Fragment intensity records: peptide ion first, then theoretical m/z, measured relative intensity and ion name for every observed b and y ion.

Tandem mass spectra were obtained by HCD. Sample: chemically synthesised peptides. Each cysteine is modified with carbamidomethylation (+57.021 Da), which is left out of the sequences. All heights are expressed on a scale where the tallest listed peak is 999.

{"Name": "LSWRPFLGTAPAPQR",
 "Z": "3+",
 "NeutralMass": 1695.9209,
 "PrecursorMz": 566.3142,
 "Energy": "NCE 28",
 "peaks": [[175.119,22,"y1"],[200.619,15,"y3++"],[201.123,51,"b2"],[236.137,4,"y4++"],[284.664,293,"y5++"],[320.182,47,"y6++"],[320.682,9,"b5++"],[387.203,4,"b3"],[394.216,17,"b6++"],[400.230,134,"y3"],[450.758,34,"b7++"],[471.267,56,"y4"],[479.269,27,"b8++"],[529.293,7,"y10++"],[529.793,116,"b9++"],[543.304,51,"b4"],[565.311,51,"b10++"],[568.320,999,"y5"],[639.357,66,"y6"],[640.357,26,"b5"],[655.870,16,"y12++"],[740.405,46,"y7"],[748.910,76,"y13++"],[787.425,62,"b6"],[792.426,72,"y14++"],[797.426,63,"y8"],[900.509,50,"b7"],[957.531,56,"b8"],[1058.578,60,"b9"],[1129.615,91,"b10"]]}

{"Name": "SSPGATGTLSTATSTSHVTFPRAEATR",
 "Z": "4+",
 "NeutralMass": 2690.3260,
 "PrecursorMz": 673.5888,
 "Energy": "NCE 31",
 "peaks": [[175.071,37,"b2"],[175.119,33,"y1"],[474.257,44,"y8++"],[520.602,39,"y14+++"],[524.780,117,"y9++"],[554.285,125,"y15+++"],[574.315,66,"y10++"],[577.964,119,"y16+++"],[611.646,145,"y17+++"],[640.657,258,"y18+++"],[642.844,141,"y11++"],[678.352,165,"y19+++"],[686.360,210,"y12++"],[731.042,52,"y21+++"],[736.884,260,"y13++"],[764.724,56,"y22+++"],[780.400,670,"y14++"],[782.384,51,"b24+++"],[807.410,130,"y24+++"],[830.924,999,"y15++"],[839.745,136,"b26+++"],[839.761,136,"y25+++"],[866.442,655,"y16++"],[916.966,610,"y17++"],[960.463,610,"b11"],[960.482,610,"y18++"],[1017.024,133,"y19++"],[1096.059,64,"y21++"],[1146.583,48,"y22++"]]}

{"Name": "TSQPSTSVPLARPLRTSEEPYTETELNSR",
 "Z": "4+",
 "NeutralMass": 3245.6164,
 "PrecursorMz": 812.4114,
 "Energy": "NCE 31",
 "peaks": [[175.119,20,"y1"],[189.087,40,"b2"],[262.151,11,"y2"],[317.146,19,"b3"],[376.194,12,"y3"],[489.278,41,"y4"],[605.291,4,"y10++"],[618.321,18,"y5"],[719.368,42,"y6"],[750.377,5,"y19+++"],[820.422,45,"y21+++"],[843.426,3,"b23+++"],[848.411,20,"y7"],[853.445,28,"y22+++"],[882.456,63,"y23+++"],[916.138,59,"y24+++"],[945.149,132,"y25+++"],[949.458,26,"y8"],[957.817,4,"b26+++"],[977.500,999,"y26+++"],[1011.492,26,"y17++"],[1020.186,27,"y27+++"],[1049.197,4,"y28+++"],[1089.543,5,"y18++"],[1112.522,6,"y9"],[1200.114,6,"b22++"],[1209.575,58,"y10"],[1230.130,11,"y21++"],[1315.159,5,"b24++"],[1338.617,14,"y11"]]}

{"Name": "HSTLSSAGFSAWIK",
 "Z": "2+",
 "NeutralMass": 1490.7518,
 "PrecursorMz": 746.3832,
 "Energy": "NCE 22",
 "peaks": [[147.113,221,"y1"],[225.098,999,"b2"],[260.197,219,"y2"],[326.146,73,"b3"],[439.230,227,"b4"],[446.276,108,"y3"],[517.313,37,"y4"],[526.262,153,"b5"],[604.345,134,"y5"],[616.788,217,"b12++"],[673.330,54,"b13++"],[677.854,60,"y13++"],[684.331,176,"b7"],[741.353,43,"b8"],[751.414,54,"y6"],[808.435,251,"y7"],[879.472,135,"y8"],[888.421,132,"b9"],[966.504,273,"y9"],[975.453,51,"b10"],[1046.490,266,"b11"],[1053.536,426,"y10"],[1166.620,208,"y11"],[1232.569,246,"b12"],[1267.668,672,"y12"],[1345.654,179,"b13"],[1354.700,379,"y13"]]}

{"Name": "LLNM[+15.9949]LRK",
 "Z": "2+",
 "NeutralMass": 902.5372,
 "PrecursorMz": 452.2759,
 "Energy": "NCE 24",
 "peaks": [[147.113,71,"y1"],[227.175,328,"b2"],[282.170,4,"y4++"],[303.214,52,"y2"],[339.192,460,"y5++"],[341.218,58,"b3"],[379.223,40,"b6++"],[395.734,541,"y6++"],[416.298,85,"y3"],[488.254,27,"b4"],[563.333,94,"y4"],[601.338,8,"b5"],[677.376,999,"y5"],[757.439,73,"b6"],[790.460,132,"y6"]]}

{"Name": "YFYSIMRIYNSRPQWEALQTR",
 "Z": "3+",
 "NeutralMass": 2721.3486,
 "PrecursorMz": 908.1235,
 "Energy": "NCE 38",
 "peaks": [[175.119,999,"y1"],[276.167,123,"y2"],[311.139,948,"b2"],[404.225,174,"y3"],[474.202,164,"b3"],[517.309,147,"y4"],[588.346,489,"y5"],[686.360,133,"y11++"],[717.389,247,"y6"],[797.895,191,"b12++"],[824.913,261,"y13++"],[881.455,286,"y14++"],[903.468,462,"y7"],[961.460,154,"b7"],[1031.527,165,"y8"],[1068.012,242,"b16++"],[1103.531,179,"b17++"],[1128.580,924,"y9"],[1160.073,150,"b18++"]]}

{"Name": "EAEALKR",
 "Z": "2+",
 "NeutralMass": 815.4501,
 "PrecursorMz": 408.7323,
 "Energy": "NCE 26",
 "peaks": [[175.119,567,"y1"],[201.087,244,"b2"],[244.171,263,"y4++"],[303.214,512,"y2"],[308.692,196,"y5++"],[330.130,140,"b3"],[344.211,577,"y6++"],[416.298,501,"y3"],[487.335,999,"y4"],[616.378,881,"y5"]]}

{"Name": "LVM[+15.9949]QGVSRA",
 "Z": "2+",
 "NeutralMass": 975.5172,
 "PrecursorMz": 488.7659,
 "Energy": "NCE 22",
 "peaks": [[213.160,152,"b2"],[246.156,13,"y2"],[333.188,75,"y3"],[360.195,117,"b3"],[382.690,458,"y7++"],[432.224,87,"y8++"],[444.242,93,"b8++"],[489.278,999,"y5"],[545.275,19,"b5"],[617.337,206,"y6"],[644.344,21,"b6"],[731.376,10,"b7"],[764.372,341,"y7"],[863.440,27,"y8"]]}

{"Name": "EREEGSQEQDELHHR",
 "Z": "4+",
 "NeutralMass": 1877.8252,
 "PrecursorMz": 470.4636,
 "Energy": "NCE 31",
 "peaks": [[175.119,425,"y1"],[225.122,155,"y3++"],[281.664,153,"y4++"],[312.178,575,"y2"],[346.185,157,"y5++"],[403.699,397,"y6++"],[415.194,187,"b3"],[449.237,618,"y3"],[467.728,483,"y7++"],[532.249,999,"y8++"],[544.236,292,"b4"],[601.258,743,"b5"],[688.290,350,"b6"],[806.390,203,"y6"],[816.348,178,"b7"]]}

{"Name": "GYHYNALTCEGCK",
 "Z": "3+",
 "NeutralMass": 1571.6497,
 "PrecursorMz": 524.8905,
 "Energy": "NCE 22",
 "peaks": [[147.113,39,"y1"],[307.143,20,"y2"],[327.123,162,"y5++"],[353.651,132,"b6++"],[358.151,27,"b3"],[364.165,125,"y3"],[377.647,407,"y6++"],[410.193,162,"b7++"],[434.189,78,"y7++"],[460.717,224,"b8++"],[469.707,9,"y8++"],[493.208,198,"y4"],[540.732,17,"b9++"],[635.257,40,"b5"],[653.238,486,"y5"],[706.294,619,"b6"],[713.779,8,"b12++"],[754.286,999,"y6"],[819.378,200,"b7"],[867.370,57,"y7"],[920.426,52,"b8"]]}

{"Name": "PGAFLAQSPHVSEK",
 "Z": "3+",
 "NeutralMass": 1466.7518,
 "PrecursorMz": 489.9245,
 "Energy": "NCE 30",
 "peaks": [[147.113,420,"y1"],[155.081,790,"b2"],[226.119,839,"b3"],[300.161,154,"y5++"],[348.687,621,"y6++"],[363.187,391,"y3"],[373.187,506,"b4"],[392.203,235,"y7++"],[456.233,196,"y8++"],[462.256,304,"y4"],[486.271,753,"b5"],[491.751,491,"y9++"],[503.759,219,"b10++"],[548.293,494,"y10++"],[553.293,100,"b11++"],[557.308,410,"b6"],[596.809,52,"b12++"],[599.315,250,"y5"],[621.828,320,"y11++"],[657.346,204,"y12++"],[661.330,138,"b13++"],[685.367,191,"b7"],[685.857,432,"y13++"],[696.367,999,"y6"],[772.399,85,"b8"],[783.400,726,"y7"],[911.458,323,"y8"],[982.495,553,"y9"],[1095.579,120,"y10"]]}

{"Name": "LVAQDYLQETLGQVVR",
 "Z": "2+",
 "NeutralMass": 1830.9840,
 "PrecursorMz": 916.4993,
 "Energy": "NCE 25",
 "peaks": [[175.119,254,"y1"],[213.160,363,"b2"],[274.187,245,"y2"],[284.197,139,"b3"],[373.256,329,"y3"],[412.255,135,"b4"],[501.314,177,"y4"],[515.288,8,"y9++"],[527.282,227,"b5"],[558.336,828,"y5"],[571.830,10,"y10++"],[653.362,12,"y11++"],[671.420,330,"y6"],[690.346,226,"b6"],[710.875,9,"y12++"],[772.468,530,"y7"],[774.904,224,"y13++"],[803.430,217,"b7"],[810.423,480,"y14++"],[859.957,35,"y15++"],[901.510,708,"y8"],[931.488,127,"b8"],[1029.569,999,"y9"],[1060.531,130,"b9"],[1142.653,641,"y10"],[1161.579,81,"b10"],[1274.663,74,"b11"],[1305.716,425,"y11"],[1331.684,38,"b12"],[1420.743,471,"y12"],[1459.743,45,"b13"],[1548.802,125,"y13"],[1558.811,51,"b14"],[1619.839,184,"y14"],[1657.880,38,"b15"]]}

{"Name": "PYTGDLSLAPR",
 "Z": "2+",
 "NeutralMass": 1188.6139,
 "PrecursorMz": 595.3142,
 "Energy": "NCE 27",
 "peaks": [[175.119,128,"y1"],[261.123,547,"b2"],[272.172,150,"y2"],[343.209,128,"y3"],[362.171,209,"b3"],[419.193,32,"b4"],[456.293,52,"y4"],[465.256,33,"y9++"],[534.219,81,"b5"],[543.325,264,"y5"],[546.788,78,"y10++"],[647.304,59,"b6"],[656.409,188,"y6"],[771.436,82,"y7"],[828.457,345,"y8"],[929.505,999,"y9"],[1092.568,264,"y10"]]}